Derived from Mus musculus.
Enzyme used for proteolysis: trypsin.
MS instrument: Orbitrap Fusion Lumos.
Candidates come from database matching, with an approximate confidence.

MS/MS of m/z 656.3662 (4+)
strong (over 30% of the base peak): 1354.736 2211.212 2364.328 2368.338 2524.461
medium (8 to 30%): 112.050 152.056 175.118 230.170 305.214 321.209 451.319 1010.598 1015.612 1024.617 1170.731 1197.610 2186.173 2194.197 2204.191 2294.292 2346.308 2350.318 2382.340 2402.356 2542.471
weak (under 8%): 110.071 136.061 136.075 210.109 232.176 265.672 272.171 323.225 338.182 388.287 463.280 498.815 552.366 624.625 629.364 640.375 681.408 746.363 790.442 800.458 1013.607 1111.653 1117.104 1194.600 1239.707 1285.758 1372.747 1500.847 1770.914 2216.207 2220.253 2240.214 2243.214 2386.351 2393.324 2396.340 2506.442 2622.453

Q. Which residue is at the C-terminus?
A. Lysine (K).

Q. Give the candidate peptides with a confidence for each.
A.
- (tmtpro)-S(ph)RPLNAVSQDGK(tmtpro)ETK(tmtpro) 99%

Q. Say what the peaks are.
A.
b10-H3PO4	1354.736
y5	1170.731
y1	451.319
b7-H3PO4	1024.617
cleaved tag	305.214
b9-H3PO4	1239.707
y8	1500.847
y6	1285.758
b8-H3PO4	1111.653
y3	681.408
y2	552.366
b11-H2O 2+	746.363
b6-H3PO4 2+	463.280
y9 2+	800.458
b2-H3PO4 2+	265.672

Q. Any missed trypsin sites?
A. The count is 1, after K12.

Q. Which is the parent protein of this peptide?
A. Y-box-binding protein 3 (Ybx3, Q9JKB3), residues 328 to 342; number of other genes with the same peptide: 1.

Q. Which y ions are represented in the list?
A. y1, y2, y3, y5, y6, y8 and y9.

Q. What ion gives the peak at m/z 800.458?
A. m/z 800.458 is due to y9 2+, that is, the last 9 residues (VSQDGKETK), charge 2+.